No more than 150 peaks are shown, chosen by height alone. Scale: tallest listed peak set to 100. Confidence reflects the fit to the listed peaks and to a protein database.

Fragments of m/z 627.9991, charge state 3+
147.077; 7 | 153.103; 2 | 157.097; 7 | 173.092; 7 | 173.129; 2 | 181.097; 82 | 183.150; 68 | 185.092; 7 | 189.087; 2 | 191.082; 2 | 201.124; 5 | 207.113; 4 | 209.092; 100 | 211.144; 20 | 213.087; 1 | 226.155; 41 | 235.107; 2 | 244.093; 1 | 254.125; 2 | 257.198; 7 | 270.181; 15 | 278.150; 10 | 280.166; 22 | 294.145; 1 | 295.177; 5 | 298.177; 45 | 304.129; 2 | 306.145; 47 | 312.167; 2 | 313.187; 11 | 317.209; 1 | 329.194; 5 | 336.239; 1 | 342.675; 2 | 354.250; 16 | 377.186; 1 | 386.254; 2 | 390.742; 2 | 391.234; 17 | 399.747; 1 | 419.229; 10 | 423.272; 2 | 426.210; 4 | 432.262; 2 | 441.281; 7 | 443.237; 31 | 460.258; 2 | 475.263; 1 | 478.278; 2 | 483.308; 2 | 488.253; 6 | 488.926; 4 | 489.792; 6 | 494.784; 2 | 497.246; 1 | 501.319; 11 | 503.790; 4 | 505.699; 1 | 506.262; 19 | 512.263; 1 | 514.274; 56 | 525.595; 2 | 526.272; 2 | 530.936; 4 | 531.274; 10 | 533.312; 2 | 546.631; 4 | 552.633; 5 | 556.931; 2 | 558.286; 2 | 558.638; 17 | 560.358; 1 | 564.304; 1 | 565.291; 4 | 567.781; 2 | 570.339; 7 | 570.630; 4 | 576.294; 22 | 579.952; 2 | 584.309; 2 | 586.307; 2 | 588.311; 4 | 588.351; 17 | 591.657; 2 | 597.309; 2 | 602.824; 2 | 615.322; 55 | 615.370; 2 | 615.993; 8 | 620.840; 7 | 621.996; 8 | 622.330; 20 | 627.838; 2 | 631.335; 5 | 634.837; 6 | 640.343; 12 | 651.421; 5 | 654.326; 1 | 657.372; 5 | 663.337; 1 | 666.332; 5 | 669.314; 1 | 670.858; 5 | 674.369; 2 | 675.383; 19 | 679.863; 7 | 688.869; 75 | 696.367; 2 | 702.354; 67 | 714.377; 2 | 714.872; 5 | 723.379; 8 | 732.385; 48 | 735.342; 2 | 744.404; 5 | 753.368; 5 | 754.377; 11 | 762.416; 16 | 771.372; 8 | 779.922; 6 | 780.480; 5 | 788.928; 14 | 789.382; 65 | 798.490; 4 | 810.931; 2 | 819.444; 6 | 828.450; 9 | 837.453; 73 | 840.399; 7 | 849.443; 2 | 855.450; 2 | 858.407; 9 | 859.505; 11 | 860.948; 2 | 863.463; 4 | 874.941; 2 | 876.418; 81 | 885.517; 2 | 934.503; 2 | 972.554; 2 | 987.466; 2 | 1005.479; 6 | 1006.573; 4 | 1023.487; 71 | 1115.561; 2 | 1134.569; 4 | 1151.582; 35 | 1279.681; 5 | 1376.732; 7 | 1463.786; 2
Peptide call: (pyro)-QPPLSPKKFSSSTANRGP (0.99)
Modified residues: cyclisation to pyroglutamate on the N-terminus; Formula: C83H132N24O26; Precursor mass error: +0.5 ppm; Bond coverage: 15 of 17; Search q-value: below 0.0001; Taxon: Mus musculus
Annotation: 157.097 = int. SP-CO, 173.092 = y2, 173.129 = int. LS-CO, 181.097 = a2, 183.150 = int. PL-CO, 185.092 = int. SP, 189.087 = int. ST, 191.082 = b2-H2O, 201.124 = int. LS, 207.113 = int. FS-CO, 209.092 = b2, 211.144 = int. PL, 226.155 = int. PK, 235.107 = int. FS, 257.198 = int. KK, 278.150 = a3, 280.166 = int. PLS-H2O, 295.177 = int. SPK-H2O, 298.177 = int. PLS, 306.145 = b3, 312.167 = y3-NH3, 313.187 = int. SPK, 329.194 = y3, 342.675 = y7-H2O(2+), 354.250 = int. PKK, 391.234 = a4, 419.229 = b4, 426.210 = y4-NH3, 441.281 = int. SPKK, 443.237 = y4, 488.253 = b5-H2O, 494.784 = b9-H2O(2+), 497.246 = y5-NH3, 501.319 = int. PKKF, 503.790 = b9(2+), 506.262 = b5, 514.274 = y5, 558.638 = y16(3+), 567.781 = y11-NH3(2+), 576.294 = y11(2+), 588.351 = int. PKKFS, 597.309 = y6-H2O, 615.322 = y6, 621.996 = p-H2O(3+), 622.330 = p-NH3(3+), 631.335 = y12-H2O(2+), 640.343 = y12(2+), 651.421 = int. PLSPKK, 675.383 = int. PKKFSS, 679.863 = y13-H2O(2+), 688.869 = y13(2+), 702.354 = y7, 714.377 = b7-NH3, 723.379 = y14-H2O(2+), 732.385 = y14(2+), 771.372 = y8-H2O, 779.922 = y15-H2O(2+), 788.928 = y15(2+), 789.382 = y8, 828.450 = y16-H2O(2+), 837.453 = y16(2+), 855.450 = b16(2+), 858.407 = y9-H2O, 859.505 = b8, 876.418 = y9, 1005.479 = y10-H2O, 1006.573 = b9, 1023.487 = y10, 1151.582 = y11, 1279.681 = y12, 1376.732 = y13

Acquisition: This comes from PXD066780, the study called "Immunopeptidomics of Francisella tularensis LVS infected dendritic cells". No protease step here; the peptides were measured undigested. MS/MS acquired on Q Exactive.